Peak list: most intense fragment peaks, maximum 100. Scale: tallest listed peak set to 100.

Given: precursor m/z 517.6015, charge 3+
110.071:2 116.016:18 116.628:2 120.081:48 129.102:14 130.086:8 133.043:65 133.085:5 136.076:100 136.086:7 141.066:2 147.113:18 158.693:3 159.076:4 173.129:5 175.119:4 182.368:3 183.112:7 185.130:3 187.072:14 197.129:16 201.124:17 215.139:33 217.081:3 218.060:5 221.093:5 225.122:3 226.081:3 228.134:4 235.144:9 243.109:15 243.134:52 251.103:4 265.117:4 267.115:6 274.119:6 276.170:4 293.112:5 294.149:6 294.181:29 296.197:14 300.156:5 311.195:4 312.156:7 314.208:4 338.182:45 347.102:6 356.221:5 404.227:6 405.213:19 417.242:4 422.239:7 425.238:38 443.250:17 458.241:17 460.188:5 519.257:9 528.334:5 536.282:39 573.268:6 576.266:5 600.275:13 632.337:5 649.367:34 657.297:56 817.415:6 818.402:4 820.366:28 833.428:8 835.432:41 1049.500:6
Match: IELSLC(+57.02)GEINQFK
Match confidence: toss-up
Lower-ranked matches: IEISLC(+57.02)GEINQFK, long shot
Measured neutral mass: 1549.783 Da
Explained peaks for the first candidate: imm(C(cam)) = 133.043, b2+ = 243.134, imm(F) = 120.081, y7+ = 835.432, y4+ = 536.282, b4-H2O+ = 425.238, y5+ = 649.367, a2+ = 215.139, y2+ = 294.181, y3-NH3+ = 405.213, y1+ = 147.113, b4+ = 443.250, int LS = 201.124, int NQ = 243.109, int GE = 187.072, y1-H2O+ = 129.102, int LSL-H2O = 296.197, y4-NH3+ = 519.257, y1-NH3+ = 130.086, y3+ = 422.239, int LS-H2O = 183.112, y7-H2O+ = 817.415, int C(+57.02)GE = 347.102, y3-H2O+ = 404.227, int LC(+57.02)GE = 460.188, int GEI = 300.156, int C(+57.02)G = 218.060, y5-NH3+ = 632.337, int LS-CO = 173.129, b3+ = 356.221, y7-NH3+ = 818.402, int GE-CO = 159.076, y2-H2O+ = 276.170, int IN = 228.134, int LSL = 314.208, b2-H2O+ = 225.122

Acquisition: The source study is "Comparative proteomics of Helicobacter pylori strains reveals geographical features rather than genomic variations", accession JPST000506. Sample conditions: organism: Helicobacter pylori. Cleaved with trypsin.